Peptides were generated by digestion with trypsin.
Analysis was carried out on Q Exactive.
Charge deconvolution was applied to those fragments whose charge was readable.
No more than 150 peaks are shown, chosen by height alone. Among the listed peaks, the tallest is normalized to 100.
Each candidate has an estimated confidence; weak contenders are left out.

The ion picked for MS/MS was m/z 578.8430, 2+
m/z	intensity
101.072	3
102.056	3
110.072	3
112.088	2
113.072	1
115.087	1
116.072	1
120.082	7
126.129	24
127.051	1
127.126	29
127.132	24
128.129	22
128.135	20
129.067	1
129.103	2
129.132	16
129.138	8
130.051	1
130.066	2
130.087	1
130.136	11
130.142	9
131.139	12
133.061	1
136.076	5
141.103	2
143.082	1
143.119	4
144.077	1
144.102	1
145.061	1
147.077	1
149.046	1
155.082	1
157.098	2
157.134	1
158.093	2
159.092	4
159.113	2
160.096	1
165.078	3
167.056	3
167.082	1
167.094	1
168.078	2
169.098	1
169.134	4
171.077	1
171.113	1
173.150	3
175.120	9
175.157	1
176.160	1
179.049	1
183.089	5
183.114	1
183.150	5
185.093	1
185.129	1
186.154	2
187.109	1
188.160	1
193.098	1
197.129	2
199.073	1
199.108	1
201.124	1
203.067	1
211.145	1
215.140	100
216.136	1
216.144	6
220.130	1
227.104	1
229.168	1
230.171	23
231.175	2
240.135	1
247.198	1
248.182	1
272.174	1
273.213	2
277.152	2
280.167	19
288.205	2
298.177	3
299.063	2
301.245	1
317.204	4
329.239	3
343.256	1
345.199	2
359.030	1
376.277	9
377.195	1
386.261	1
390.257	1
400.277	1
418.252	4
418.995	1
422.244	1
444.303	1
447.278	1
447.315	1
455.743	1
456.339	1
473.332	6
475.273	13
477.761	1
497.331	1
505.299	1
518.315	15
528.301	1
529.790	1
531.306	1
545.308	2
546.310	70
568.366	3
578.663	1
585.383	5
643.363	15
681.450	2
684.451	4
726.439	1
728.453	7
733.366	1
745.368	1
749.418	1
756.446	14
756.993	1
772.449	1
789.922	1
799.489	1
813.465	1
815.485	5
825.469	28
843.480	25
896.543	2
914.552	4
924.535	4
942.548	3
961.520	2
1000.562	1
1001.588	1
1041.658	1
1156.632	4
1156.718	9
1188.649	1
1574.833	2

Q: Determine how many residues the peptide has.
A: 10 residues in total.

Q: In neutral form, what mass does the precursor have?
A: 1155.671 Da, the result of (m/z minus 1.00728) times 2.

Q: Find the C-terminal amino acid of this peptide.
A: Residue: valine (V).

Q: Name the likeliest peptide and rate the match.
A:
* (tmt)-STGAPISVPV (very strong, 99%)

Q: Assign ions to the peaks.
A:
| m/z | ion |
|---|---|
| 101.072 | GA-28 internal |
| 126.129 | reporter |
| 127.126 | reporter |
| 127.132 | reporter |
| 128.129 | reporter |
| 128.135 | reporter |
| 129.067 | GA internal |
| 129.132 | reporter |
| 129.138 | reporter |
| 130.136 | reporter |
| 130.142 | reporter |
| 131.139 | reporter |
| 141.103 | AP-28 internal |
| 159.113 | SV-28 internal |
| 169.098 | AP internal |
| 183.114 | IS-18 internal |
| 183.150 | PI-28 internal |
| 187.109 | SV internal |
| 197.129 | y2-18 |
| 201.124 | IS internal |
| 211.145 | PI internal |
| 215.140 | y2 |
| 216.144 | y2+i |
| 230.171 | intact tag |
| 231.175 | intact tag+i |
| 280.167 | PIS-18 internal |
| 298.177 | PIS internal |
| 317.204 | b1 |
| 390.257 | a2 |
| 418.252 | b2 |
| 447.278 | a3 |
| 475.273 | b3 |
| 518.315 | a4 |
| 528.301 | b4-18 |
| 546.310 | b4 |
| 643.363 | b5 |
| 728.453 | a6 |
| 756.446 | b6 |
| 815.485 | a7 |
| 825.469 | b7-18 |
| 843.480 | b7 |
| 914.552 | a8 |
| 924.535 | b8-18 |
| 942.548 | b8 |

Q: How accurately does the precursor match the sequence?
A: The m/z should be 578.8424 in theory, so the error is +1.1 ppm.

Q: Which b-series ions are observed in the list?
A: b1, b2, b3, b4, b5, b6, b7 and b8.

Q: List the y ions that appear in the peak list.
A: y2.